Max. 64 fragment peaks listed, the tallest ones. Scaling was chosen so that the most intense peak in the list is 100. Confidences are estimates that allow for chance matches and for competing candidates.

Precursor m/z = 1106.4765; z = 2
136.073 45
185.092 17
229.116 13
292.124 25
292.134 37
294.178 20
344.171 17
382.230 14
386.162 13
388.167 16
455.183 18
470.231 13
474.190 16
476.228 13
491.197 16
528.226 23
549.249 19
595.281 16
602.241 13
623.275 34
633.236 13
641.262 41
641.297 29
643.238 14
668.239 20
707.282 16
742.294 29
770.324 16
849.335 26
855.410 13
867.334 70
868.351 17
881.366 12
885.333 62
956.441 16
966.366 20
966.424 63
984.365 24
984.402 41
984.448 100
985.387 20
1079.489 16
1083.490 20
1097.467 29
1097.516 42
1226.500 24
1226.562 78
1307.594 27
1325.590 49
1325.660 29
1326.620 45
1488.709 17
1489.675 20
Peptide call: SYWFGEESDEKSHPGSNQK
Probability: 0.60
Measured neutral mass: 2210.938 Da
Assignments: 1226.562 is y11+, 641.262 is b5+, 1097.467 is p-H2O++, 770.324 is b6+

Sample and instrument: Taxon: Homo sapiens. Cleavage enzyme: trypsin. MS instrument: TripleTOF 5600.